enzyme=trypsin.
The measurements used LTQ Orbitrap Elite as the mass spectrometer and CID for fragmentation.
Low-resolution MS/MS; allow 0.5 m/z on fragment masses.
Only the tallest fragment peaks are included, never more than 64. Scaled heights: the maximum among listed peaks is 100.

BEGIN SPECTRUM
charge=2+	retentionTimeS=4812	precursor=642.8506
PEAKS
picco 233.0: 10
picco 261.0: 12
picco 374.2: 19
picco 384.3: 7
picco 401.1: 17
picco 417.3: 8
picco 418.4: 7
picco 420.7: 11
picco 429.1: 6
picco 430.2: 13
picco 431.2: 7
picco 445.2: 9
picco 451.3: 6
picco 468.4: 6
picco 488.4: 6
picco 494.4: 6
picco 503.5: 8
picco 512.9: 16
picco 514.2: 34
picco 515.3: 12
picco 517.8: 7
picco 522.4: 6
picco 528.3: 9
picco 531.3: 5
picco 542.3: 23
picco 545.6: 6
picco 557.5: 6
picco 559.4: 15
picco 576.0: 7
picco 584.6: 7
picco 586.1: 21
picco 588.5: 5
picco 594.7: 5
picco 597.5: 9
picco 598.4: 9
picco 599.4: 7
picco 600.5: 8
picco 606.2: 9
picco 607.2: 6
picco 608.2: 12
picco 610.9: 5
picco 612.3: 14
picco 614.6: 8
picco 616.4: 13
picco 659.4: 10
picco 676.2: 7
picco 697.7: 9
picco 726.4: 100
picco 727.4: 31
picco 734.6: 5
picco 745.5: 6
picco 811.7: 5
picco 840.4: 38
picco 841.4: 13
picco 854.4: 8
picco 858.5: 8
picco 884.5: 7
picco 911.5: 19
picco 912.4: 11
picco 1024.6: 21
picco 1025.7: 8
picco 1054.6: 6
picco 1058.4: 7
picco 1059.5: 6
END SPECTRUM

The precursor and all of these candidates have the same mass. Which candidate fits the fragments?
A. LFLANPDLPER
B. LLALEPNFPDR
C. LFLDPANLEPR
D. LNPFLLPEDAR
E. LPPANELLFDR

Choice A, LFLANPDLPER. b and y ions that find a matching peak: 14 for A, 4 for B, 9 for C, 1 for D and 1 for E.

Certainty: 0.99
Peak identities: {"233.0": "a(2)", "261.0": "b(2)", "374.2": "b(3)", "384.3": "y(3)-NH3", "401.1": "y(3)", "417.3": "a(4)", "420.7": "y(7) 2+", "445.2": "b(4)", "512.9": "y(9) 2+", "514.2": "y(4)", "515.3": "y(4) isotope", "531.3": "a(5)", "542.3": "b(5)-NH3", "559.4": "b(5)", "612.3": "y(5)-NH3", "726.4": "y(6)", "727.4": "y(6) isotope", "840.4": "y(7)", "841.4": "y(7) isotope", "884.5": "b(8)", "911.5": "y(8)", "912.4": "y(8) isotope", "1024.6": "y(9)", "1025.7": "y(9) isotope"}